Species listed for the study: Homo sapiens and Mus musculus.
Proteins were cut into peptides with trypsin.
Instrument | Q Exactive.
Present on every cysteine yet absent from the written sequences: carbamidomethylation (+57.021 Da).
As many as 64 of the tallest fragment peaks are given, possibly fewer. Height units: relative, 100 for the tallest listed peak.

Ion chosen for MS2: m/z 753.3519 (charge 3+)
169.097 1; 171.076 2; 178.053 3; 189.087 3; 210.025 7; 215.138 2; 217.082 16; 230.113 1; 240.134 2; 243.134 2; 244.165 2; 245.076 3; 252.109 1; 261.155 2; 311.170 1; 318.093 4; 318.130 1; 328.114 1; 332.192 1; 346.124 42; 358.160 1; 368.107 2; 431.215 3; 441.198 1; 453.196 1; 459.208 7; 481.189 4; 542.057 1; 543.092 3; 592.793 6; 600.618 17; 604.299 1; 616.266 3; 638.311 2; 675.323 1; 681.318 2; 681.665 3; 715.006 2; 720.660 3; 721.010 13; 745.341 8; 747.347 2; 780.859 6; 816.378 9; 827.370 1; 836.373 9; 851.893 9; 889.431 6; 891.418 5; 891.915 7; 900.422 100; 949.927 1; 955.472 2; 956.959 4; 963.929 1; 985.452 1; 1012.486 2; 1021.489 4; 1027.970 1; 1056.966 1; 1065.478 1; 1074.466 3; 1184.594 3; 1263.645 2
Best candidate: TDELPAAAPADSAREHGSQAGGK with a sodium ion in place of a proton (+21.982 Da) (unlocalised)
Estimated confidence: 90%
Protein's organism: Mus musculus
Assignments: 169.097 is internal PA; 189.087 is a2; 215.138 is internal EL-CO; 217.082 is b2; 240.134 is internal PAA; 243.134 is internal EL; 245.076 is internal DE; 261.155 is y3; 311.170 is internal PAAA; 318.130 is a3; 328.114 is b3-H2O; 332.192 is y4; 346.124 is b3; 358.160 is internal DEL; 431.215 is a4; 441.198 is b4-H2O; 459.208 is b4; 592.793 is y12^2; 604.299 is y7; 638.311 is y20^3; 745.341 is y15^2; 747.347 is precursor-H2O^3; 780.859 is y16^2; 816.378 is y17^2; 851.893 is y18^2; 891.418 is y19-H2O^2; 891.915 is y19-NH3^2; 900.422 is y19^2; 956.959 is y20^2; 963.929 is b19^2; 1012.486 is y21-H2O^2; 1021.489 is y21^2; 1027.970 is b21^2; 1074.466 is b11